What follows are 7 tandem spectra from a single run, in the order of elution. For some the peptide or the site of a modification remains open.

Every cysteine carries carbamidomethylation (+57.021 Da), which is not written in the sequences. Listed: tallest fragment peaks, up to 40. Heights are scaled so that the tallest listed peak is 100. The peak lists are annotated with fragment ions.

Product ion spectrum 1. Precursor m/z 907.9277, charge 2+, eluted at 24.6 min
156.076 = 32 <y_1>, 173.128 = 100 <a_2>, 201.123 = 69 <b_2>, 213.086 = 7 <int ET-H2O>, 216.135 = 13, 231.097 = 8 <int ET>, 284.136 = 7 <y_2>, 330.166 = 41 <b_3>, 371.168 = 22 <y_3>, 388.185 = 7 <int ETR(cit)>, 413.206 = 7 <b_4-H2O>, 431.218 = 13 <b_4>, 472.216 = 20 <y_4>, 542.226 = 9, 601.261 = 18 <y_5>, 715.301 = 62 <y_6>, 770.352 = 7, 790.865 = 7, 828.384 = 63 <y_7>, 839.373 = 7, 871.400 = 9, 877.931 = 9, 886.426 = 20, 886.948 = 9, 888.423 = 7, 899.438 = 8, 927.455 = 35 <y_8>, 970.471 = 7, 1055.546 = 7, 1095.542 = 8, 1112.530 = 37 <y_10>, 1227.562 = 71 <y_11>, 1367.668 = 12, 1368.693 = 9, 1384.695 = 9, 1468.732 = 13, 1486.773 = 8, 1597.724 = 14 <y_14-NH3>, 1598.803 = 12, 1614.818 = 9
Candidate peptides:
  TVETR(cit)DGQVINETSQH 99%
Elemental formula: C73H119N23O31 | Bond coverage: 13 of 15 | From protein: Vimentin (VIM, P08670) | Taxon: Homo sapiens

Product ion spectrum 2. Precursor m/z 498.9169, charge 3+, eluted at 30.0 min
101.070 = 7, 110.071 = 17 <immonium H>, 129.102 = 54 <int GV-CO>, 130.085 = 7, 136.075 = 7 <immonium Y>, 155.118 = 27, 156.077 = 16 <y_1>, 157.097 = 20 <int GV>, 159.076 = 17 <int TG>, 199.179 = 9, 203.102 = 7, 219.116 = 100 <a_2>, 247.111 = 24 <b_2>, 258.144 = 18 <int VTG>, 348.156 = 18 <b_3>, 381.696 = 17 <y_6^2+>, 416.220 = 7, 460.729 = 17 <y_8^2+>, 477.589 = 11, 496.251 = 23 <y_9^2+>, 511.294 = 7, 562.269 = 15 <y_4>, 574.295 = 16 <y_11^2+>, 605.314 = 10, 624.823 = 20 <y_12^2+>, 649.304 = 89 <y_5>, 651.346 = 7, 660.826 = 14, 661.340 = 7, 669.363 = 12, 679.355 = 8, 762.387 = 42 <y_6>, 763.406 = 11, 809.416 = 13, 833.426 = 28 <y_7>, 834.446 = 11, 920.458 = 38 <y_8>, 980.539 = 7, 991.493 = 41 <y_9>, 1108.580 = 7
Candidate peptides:
  M(ox)VTGVASALSSRYH 99%
Elemental formula: C63H103N19O21S | Bond coverage: 9 of 13 | From protein: Hemoglobin subunit gamma-2 (HBG2, P69892) | Taxon: Homo sapiens

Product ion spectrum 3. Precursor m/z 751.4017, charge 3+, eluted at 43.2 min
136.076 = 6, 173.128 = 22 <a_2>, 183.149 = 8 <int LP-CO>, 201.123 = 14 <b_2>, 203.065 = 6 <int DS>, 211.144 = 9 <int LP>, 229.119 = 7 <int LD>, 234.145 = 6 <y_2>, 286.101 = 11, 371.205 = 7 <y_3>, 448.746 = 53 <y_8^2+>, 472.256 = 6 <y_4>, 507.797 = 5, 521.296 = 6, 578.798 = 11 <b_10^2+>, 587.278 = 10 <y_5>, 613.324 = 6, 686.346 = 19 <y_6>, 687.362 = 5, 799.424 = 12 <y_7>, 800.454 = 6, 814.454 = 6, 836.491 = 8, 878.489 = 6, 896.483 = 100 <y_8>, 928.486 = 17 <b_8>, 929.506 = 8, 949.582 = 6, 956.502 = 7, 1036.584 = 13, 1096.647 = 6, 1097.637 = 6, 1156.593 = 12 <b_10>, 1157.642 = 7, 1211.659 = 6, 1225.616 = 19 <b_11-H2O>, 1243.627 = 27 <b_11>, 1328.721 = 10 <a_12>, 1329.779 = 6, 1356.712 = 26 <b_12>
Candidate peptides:
  SLNLRETNLDSLPLVDTHSK 99%
Elemental formula: C96H162N28O34 | Bond coverage: 11 of 19 | From protein: Vimentin (VIM, P08670) | Taxon: Homo sapiens

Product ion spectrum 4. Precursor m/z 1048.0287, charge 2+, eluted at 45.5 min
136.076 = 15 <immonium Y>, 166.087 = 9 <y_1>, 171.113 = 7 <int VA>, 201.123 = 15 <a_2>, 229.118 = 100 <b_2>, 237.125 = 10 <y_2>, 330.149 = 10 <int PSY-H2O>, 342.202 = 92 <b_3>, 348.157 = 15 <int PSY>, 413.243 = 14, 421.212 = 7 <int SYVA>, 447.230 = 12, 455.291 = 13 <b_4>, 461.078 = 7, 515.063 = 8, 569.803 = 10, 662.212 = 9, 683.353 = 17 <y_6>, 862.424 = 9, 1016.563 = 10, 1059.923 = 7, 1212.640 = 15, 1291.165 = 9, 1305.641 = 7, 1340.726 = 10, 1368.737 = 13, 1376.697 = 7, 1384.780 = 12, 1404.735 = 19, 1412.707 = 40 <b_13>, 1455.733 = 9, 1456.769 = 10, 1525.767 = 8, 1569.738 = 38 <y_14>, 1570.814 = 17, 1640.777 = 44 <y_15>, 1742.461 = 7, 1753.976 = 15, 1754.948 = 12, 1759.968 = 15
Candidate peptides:
  VEILANDQGNRTTPSYVAF 45%
  VEIIANDQGNRTTPSYVAF 45%
Leucine and isoleucine cannot be told apart here.

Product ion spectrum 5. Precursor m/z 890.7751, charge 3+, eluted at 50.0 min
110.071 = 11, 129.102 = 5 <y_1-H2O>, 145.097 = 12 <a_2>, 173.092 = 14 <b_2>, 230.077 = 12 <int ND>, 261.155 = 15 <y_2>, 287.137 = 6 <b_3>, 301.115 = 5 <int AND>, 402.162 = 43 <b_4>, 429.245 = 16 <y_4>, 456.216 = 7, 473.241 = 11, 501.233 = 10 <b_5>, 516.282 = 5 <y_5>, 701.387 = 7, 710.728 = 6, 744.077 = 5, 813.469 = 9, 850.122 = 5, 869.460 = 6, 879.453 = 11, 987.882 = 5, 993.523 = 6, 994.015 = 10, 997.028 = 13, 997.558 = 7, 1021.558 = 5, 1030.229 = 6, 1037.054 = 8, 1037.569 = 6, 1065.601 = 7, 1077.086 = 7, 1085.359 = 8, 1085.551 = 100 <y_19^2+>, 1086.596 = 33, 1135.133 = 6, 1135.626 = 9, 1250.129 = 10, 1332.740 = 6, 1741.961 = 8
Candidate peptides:
  TANDVPSPYEVRGFPTIYFSPANK 90%
Elemental formula: C123H180N30O37 | Bond coverage: 7 of 23 | From protein: Protein disulfide-isomerase A3 (PDIA3, P30101) | Taxon: Homo sapiens

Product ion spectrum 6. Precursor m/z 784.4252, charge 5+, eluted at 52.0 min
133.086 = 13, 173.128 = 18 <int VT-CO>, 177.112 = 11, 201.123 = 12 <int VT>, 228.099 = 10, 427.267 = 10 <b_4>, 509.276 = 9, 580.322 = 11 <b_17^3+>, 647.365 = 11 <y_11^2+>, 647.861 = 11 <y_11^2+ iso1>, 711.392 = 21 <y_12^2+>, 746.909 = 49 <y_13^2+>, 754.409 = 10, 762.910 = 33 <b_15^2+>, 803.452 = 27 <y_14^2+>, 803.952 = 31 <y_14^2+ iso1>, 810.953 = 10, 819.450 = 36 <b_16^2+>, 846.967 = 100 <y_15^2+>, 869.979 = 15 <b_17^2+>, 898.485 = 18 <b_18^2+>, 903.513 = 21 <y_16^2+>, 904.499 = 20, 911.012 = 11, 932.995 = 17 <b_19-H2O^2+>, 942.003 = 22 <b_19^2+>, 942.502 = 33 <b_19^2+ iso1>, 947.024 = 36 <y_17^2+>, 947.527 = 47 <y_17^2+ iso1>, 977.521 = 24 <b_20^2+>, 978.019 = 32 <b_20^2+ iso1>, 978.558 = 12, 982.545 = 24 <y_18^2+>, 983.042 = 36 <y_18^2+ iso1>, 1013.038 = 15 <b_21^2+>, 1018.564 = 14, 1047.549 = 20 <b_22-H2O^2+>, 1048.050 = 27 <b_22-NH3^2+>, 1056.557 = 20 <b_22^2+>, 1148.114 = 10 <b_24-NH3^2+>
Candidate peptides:
  KIANPVEGSSGRQVTITGSAASISLAQYLINARLSSEK via the M+1 peak 90%
Elemental formula: C168H286N50O57 | Bond coverage: 14 of 37 | From protein: Poly(rC)-binding protein 1 (PCBP1, Q15365) | Taxon: Homo sapiens

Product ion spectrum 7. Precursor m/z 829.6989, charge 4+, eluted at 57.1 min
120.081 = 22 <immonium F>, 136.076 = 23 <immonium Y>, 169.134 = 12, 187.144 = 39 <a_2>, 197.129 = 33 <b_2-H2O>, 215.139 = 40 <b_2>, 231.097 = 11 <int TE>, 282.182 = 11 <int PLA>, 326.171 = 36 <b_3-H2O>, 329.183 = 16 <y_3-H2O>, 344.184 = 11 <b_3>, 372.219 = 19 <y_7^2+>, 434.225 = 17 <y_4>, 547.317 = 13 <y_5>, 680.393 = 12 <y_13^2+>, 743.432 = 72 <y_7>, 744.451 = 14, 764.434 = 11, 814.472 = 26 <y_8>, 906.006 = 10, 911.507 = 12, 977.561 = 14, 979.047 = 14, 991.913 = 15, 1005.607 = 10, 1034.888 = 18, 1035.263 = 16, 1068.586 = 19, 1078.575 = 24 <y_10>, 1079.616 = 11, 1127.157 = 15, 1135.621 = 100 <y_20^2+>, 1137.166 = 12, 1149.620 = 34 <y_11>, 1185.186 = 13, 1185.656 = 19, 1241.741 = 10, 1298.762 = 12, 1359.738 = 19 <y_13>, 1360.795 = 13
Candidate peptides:
  LTEFQTNLVPYPRIHFPLATYAPVISAEK 90%
Elemental formula: C157H239N37O42 | Bond coverage: 10 of 28

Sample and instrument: Source organism: Homo sapiens. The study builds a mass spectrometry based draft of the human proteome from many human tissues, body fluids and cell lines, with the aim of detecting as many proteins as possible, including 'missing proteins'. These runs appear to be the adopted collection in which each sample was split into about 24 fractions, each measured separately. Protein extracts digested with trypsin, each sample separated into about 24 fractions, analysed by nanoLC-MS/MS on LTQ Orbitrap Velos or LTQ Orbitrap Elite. The experiment used HCD for fragmentation.